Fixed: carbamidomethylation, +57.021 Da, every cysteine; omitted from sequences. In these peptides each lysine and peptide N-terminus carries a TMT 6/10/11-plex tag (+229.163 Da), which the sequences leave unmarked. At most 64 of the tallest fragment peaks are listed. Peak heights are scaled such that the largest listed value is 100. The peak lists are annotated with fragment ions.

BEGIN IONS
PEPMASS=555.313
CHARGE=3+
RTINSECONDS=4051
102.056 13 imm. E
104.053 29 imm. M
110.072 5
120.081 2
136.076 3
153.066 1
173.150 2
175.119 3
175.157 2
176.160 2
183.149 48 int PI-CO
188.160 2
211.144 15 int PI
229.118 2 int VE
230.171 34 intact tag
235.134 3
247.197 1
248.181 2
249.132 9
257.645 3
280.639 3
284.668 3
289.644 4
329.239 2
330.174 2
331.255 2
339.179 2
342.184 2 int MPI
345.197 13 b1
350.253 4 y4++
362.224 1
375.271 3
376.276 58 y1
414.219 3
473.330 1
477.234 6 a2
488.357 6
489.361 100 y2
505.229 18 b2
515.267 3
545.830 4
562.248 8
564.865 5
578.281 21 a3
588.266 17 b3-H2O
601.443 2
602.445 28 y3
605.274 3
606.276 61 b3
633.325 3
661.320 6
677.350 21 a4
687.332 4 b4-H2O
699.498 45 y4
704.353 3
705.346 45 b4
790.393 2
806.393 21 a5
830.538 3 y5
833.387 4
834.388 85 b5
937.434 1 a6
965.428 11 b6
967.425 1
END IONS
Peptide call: DCTVEMPILK
Confidence in the match: almost certain
PTMs: only the fixed ones | Elemental formula: C67[13C]8H128N14[15N]2O21S2 | Calculated monoisotopic mass: 1662.9090 Da | Share of listed intensity explained: 86% | Backbone bonds with an ion: 9 of 9 | Order not shown by the fragments: none

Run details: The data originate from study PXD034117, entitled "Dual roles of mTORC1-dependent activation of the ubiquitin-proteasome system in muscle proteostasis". The sample was sourced from Mus musculus. Conditions of this sample: material: skeletal muscle. Digestion was done with trypsin. Acquired on Q Exactive HF.